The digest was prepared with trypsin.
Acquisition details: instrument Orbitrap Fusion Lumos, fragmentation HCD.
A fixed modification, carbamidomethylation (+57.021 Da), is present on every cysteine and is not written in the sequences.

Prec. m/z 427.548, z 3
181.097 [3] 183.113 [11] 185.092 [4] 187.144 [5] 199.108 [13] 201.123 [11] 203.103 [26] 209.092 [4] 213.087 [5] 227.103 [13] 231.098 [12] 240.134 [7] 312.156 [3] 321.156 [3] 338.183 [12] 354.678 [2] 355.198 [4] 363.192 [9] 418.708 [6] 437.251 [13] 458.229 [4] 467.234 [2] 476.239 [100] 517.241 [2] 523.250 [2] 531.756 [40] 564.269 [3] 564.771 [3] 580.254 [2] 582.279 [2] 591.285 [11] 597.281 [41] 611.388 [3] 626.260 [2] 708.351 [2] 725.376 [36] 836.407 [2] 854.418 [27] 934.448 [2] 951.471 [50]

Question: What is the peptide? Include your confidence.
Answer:
* VTEPEKCVYR 99%

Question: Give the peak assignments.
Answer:
b2-H2O: 183.113
internal EP-CO: 199.108
b2: 201.123
internal TE-CO: 203.103
internal EP-H2O: 209.092
internal TE-H2O: 213.087
internal EP: 227.103
internal TE: 231.098
b3-H2O: 312.156
y2-NH3: 321.156
y2: 338.183
y5-NH3^2: 354.678
internal PEK: 355.198
y5^2: 363.192
y6-H2O^2: 418.708
y3: 437.251
y7-H2O^2: 467.234
y7^2: 476.239
internal EKCV: 517.241
y8-H2O^2: 531.756
y4-NH3: 580.254
y9-H2O^2: 582.279
y9^2: 591.285
y4: 597.281
y5-NH3: 708.351
y5: 725.376
y6-H2O: 836.407
y6: 854.418
y7-NH3: 934.448
y7: 951.471